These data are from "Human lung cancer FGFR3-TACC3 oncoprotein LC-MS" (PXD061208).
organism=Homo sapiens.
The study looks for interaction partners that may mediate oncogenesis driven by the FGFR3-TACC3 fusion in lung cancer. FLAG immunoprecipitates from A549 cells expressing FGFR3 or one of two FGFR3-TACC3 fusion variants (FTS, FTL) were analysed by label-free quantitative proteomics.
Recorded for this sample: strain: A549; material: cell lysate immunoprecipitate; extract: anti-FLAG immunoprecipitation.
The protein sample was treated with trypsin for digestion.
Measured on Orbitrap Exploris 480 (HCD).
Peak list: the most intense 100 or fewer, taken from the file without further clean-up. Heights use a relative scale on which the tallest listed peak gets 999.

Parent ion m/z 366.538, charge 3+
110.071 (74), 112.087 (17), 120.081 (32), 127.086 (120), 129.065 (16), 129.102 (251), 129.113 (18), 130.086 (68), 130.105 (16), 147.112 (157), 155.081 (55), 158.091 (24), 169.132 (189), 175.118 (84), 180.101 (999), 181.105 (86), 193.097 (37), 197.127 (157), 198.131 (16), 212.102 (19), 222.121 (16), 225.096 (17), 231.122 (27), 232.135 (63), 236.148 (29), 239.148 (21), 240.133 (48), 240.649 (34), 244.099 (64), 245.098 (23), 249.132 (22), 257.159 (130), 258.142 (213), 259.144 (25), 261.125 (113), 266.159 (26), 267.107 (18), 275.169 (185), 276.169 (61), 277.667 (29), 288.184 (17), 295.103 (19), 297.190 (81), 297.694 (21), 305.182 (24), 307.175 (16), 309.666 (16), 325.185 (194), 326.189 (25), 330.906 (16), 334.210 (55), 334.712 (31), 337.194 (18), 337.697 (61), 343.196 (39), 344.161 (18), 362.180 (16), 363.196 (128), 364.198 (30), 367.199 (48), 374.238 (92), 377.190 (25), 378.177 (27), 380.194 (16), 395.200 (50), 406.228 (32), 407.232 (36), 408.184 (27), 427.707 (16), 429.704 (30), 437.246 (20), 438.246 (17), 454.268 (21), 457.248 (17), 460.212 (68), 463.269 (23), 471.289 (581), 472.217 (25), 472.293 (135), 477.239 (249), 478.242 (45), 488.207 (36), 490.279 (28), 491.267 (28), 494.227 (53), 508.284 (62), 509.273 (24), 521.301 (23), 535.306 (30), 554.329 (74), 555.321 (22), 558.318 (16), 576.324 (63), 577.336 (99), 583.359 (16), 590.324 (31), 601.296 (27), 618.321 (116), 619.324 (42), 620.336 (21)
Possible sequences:
#1 KHELLNSTR - confident
PTMs: none
Molecular formula: C46H80N16O15
Matched intensity: 16%
Protein: General transcription factor II-I (GTF2I, P78347)
Residues: 435-443
Marked peaks: 477.239 = y4, 363.196 = y3, 175.118 = y1, 110.071 = immonium H, 460.212 = y4-NH3, 508.284 = b4, 276.169 = y2, 395.200 = b3, 478.242 = y4 13C, 343.196 = y6-H2O^2+, 590.324 = y5, 364.198 = y3 13C, 490.279 = b4-H2O, 378.177 = b3-NH3, 266.159 = b2, 377.190 = b3-H2O, 158.091 = y1-NH3, 249.132 = b2-NH3, 129.113 = immonium R, 112.087 = immonium R-NH3
Another precursor seems to contribute: GPGITGTK, 2+, precursor 365.71. Ions: 147.112 = y1, 155.081 = b2, 212.102 = b3, 305.182 = y3, 325.185 = b4, 406.228 = y4